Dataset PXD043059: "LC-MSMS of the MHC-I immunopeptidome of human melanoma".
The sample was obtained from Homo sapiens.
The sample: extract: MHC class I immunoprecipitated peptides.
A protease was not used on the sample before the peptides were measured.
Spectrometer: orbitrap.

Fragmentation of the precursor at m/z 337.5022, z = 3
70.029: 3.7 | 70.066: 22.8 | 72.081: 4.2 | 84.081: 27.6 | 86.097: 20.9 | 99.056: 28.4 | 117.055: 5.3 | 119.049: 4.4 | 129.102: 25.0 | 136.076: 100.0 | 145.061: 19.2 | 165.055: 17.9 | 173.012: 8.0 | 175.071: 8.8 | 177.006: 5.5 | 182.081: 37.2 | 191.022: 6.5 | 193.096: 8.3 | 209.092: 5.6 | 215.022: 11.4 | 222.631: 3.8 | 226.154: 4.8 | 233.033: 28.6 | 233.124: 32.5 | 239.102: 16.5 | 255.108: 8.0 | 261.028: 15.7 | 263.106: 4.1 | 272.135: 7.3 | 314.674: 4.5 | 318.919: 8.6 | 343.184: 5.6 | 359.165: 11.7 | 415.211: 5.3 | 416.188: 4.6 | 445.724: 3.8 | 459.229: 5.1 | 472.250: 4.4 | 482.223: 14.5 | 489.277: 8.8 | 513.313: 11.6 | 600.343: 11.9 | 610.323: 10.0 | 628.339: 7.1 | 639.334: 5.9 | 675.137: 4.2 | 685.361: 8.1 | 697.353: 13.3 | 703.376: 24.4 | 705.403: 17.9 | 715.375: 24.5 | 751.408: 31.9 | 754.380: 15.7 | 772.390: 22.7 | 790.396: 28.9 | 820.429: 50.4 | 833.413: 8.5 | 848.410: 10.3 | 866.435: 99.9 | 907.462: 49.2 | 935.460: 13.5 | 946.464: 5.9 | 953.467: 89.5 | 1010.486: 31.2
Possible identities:
#1 GSDRIKDGY | 0.99
Precursor mass error: +1.9 ppm; Matched intensity: 50%; Bonds covered: 7 of 8; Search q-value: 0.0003; Organism: Homo sapiens; Observed mass: 1009.485 Da
Fragment annotation:
- 84.081: imm(K-NH3)
- 86.097: imm(L/I)
- 136.076: imm(Y)
- 145.061: b2
- 182.081: y1
- 239.102: y2
- 272.135: DR internal
- 359.165: SDR internal
- 415.211: b8²⁺
- 416.188: b4
- 472.250: SDRI internal
- 482.223: y4
- 513.313: DRIK internal
- 751.408: y6
- 754.380: b7-H2O
- 772.390: b7
- 866.435: y7
- 935.460: y8-H2O
- 953.467: y8
- 1010.486: prec